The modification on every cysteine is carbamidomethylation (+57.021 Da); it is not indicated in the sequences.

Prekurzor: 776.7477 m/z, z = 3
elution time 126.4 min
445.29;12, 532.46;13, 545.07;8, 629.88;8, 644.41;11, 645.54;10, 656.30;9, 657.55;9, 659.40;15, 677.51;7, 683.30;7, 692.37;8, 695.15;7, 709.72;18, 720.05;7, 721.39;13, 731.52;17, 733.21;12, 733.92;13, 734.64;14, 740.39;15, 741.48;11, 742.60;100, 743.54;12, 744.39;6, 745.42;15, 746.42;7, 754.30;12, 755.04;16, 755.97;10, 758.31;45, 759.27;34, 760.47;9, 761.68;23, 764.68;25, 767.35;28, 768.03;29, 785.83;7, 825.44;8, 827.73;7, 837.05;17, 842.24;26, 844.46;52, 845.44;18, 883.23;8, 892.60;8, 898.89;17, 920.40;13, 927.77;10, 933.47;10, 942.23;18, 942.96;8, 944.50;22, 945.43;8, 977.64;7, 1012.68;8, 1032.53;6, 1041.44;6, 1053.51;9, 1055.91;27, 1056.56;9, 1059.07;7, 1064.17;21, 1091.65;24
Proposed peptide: IVDLTNPNADIMCILLSNLAK [90%]
PTMs: only the fixed ones
Formula: C101H174N26O32S2
Calculated monoisotopic mass: 2327.2229 Da
Intensity explained: 20%
Cleavages seen: 8 of 20
Protein match: Protein HGH1 (HGH1, P48362)
Location: 100-120
Observed mass: 2327.221 Da
Order taken from the database: I1-L4, T5-N6, P7-N8, A9-D10, I11-I14, N18-A20
Fragment annotation:
- y7, 758.31
- b20^2, 1091.65
- y17^2, 944.50
- b16^2, 898.89
- y13^2, 731.52
- y15^2, 837.05
- b9-H2O, 920.40
- y5, 532.46
- y4, 445.29
- b10, 1053.51
- b6, 656.30
- b14^2, 785.83

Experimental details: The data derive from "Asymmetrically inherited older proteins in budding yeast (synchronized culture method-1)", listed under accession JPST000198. The sample was prepared from Saccharomyces cerevisiae. Experimental condition: material: daughter cells; treatment: alpha-factor synchronization; time: one cell cycle after G1 release; fraction: fraction 3. Digest: trypsin. Mass spectrometer: LTQ Orbitrap. The fragment scans are low resolution (about ±0.5 m/z).